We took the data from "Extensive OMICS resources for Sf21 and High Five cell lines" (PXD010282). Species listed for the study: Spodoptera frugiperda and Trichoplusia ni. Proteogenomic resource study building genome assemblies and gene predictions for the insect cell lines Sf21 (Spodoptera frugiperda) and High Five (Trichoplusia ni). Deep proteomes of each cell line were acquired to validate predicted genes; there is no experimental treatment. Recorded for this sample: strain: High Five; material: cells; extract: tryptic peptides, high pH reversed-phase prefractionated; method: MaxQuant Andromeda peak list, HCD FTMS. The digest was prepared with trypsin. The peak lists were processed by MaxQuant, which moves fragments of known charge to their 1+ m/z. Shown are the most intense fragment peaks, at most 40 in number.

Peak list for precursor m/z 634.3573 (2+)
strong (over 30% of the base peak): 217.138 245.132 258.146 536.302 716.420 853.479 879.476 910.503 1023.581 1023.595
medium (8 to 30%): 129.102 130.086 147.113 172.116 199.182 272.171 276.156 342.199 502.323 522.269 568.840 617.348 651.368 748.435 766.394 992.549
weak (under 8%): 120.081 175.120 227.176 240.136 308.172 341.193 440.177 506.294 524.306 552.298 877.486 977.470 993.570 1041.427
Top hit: MLLGHVDLIEK (0.99)
Molecular formula: C57H98N14O16S; Precursor mass error: -0.4 ppm; Intensity explained: 72%; Backbone bonds with an ion: 10 of 10
Explained peaks: y1+ 147.113, y2+ 276.156, y4+ 502.323, y5+ 617.348, y6+ 716.420, y7+ 853.479, y8+ 910.503, y9+ 1023.581, y10++ 568.840, b2+ 245.132, b5+ 552.298, b6+ 651.368, b7+ 766.394, b8+ 879.476, b9+ 992.549, y1-H2O+ 129.102, y1-NH3+ 130.086, y2-H2O+ 258.146, a2+ 217.138, a5+ 524.306, internal LL-CO 199.182, internal LL 227.176, internal LGH 308.172